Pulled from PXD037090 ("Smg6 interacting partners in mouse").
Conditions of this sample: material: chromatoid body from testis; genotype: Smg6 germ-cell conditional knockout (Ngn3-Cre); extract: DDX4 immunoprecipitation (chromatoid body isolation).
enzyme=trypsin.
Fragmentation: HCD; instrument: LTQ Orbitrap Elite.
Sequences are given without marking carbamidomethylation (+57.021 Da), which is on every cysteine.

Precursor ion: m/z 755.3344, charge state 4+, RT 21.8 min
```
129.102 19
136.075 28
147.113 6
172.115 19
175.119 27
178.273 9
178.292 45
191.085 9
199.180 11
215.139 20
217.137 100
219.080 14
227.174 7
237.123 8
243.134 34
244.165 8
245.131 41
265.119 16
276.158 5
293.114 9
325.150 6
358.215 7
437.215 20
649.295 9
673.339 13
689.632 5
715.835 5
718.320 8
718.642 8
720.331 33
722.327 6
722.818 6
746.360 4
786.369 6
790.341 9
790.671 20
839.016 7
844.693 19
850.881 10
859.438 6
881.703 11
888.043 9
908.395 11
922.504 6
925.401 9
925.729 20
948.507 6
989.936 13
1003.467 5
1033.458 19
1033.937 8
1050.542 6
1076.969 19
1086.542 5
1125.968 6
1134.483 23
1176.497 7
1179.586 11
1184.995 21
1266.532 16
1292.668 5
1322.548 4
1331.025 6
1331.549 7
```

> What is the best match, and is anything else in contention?
1. MLLEYTDSSYDEKRYTMGDAPDFDR 0.99

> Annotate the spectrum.
136.075 immonium Y
175.119 y1
199.180 LL-CO internal
215.139 LE-CO internal
217.137 a2
227.174 LL internal
237.123 YT-CO internal
243.134 LE internal
245.131 b2
265.119 YT internal
293.114 EY internal
325.150 y5²⁺
358.215 b3
437.215 y3
649.295 y5
718.320 y18³⁺
720.331 y6
722.327 y12²⁺
786.369 y13²⁺
790.341 y20³⁺
790.671 b20³⁺
844.693 y21³⁺
850.881 y14²⁺
908.395 y15²⁺
925.401 y23³⁺
925.729 y23³⁺ 13C
989.936 y16²⁺
1033.458 y17²⁺
1076.969 y18²⁺
1125.968 y19-NH3²⁺
1134.483 y19²⁺
1176.497 b20-H2O²⁺
1184.995 y20²⁺
1266.532 y21²⁺
1322.548 y22-NH3²⁺

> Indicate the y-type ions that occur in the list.
y1, y3, y5, y6, y12, y13, y14, y15, y16, y17, y18, y19, y20, y21 and y23.

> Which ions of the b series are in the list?
b2, b3 and b20.